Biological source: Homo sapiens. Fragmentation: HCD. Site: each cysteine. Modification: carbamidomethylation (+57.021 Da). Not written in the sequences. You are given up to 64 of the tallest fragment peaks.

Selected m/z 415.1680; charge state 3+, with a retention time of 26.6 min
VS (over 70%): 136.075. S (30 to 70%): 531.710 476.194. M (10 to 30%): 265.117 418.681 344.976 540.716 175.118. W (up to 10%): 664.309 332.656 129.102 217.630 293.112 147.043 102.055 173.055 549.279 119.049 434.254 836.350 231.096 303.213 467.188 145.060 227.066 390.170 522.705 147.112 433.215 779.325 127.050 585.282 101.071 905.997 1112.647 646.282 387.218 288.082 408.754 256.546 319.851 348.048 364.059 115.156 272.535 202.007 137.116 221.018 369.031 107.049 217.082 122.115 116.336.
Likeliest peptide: YEDGDDDMKR
P(correct): 0.99
Other candidates: nothing close
Error: -0.1 ppm
Explained intensity: 80%
Protein match: Calcyclin-binding protein (CACYBP, Q9HB71)
Species: Homo sapiens
Measured neutral mass: 1242.482 Da
Assignments: 136.08 Y immonium; 531.71 y9-H2O 2+; 476.19 y8 2+; 265.12 a2; 418.68 y7 2+; 540.72 y9 2+; 175.12 y1; 664.31 y5; 332.66 y5 2+; 217.63 y3 2+; 293.11 b2; 102.06 E immonium; 173.06 int(DG); 549.28 y4; 434.25 y3; 836.35 y7; 303.21 y2; 467.19 y8-H2O 2+; 145.06 int(DG-CO); 390.17 y6 2+; 779.33 y6; 288.08 int(DGD)